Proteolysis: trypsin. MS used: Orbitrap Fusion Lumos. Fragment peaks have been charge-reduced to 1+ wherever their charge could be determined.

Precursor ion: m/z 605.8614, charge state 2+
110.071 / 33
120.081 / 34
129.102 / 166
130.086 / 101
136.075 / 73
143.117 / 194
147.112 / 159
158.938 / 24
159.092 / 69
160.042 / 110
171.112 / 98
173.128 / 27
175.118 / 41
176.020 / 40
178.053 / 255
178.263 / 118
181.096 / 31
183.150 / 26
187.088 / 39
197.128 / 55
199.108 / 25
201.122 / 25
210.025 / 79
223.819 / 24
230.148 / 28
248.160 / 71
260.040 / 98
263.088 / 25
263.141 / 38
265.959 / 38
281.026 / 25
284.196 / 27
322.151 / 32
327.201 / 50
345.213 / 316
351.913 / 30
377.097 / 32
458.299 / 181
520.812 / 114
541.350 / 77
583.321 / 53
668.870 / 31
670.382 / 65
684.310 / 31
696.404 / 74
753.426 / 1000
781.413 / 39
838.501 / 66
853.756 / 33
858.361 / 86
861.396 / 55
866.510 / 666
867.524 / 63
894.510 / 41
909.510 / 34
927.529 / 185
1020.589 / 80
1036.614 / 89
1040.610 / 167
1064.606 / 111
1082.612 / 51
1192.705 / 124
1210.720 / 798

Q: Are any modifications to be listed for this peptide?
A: No, none.

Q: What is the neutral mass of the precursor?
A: It is 1209.708 Da, since (m/z − 1.00728) × 2 gives that value.

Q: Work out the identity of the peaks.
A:
y1-H2O	129.10
y1-NH3	130.09
a2	143.12
y1	147.11
b2	171.11
internal-PT-H2O	181.10
internal-PT	199.11
y2-H2O	230.15
y2	248.16
b3	284.20
y3-H2O	327.20
y3	345.21
y4	458.30
y9²⁺	520.81
b5	541.35
y6	670.38
b7	753.43
b8	866.51
y8-H2O	909.51
y8	927.53
a10	1036.61
y9	1040.61
b10	1064.61
precursor	1210.72

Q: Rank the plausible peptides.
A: {"GIITRPDLPTK": "99%"}

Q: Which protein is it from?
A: Structural maintenance of chromosomes flexible hinge domain-containing protein 1 (Smchd1, Q6P5D8), residues 581 to 591.

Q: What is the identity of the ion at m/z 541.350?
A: Peak at m/z 541.350, assigned b5: the first 5 residues (GIITR), charge 1+.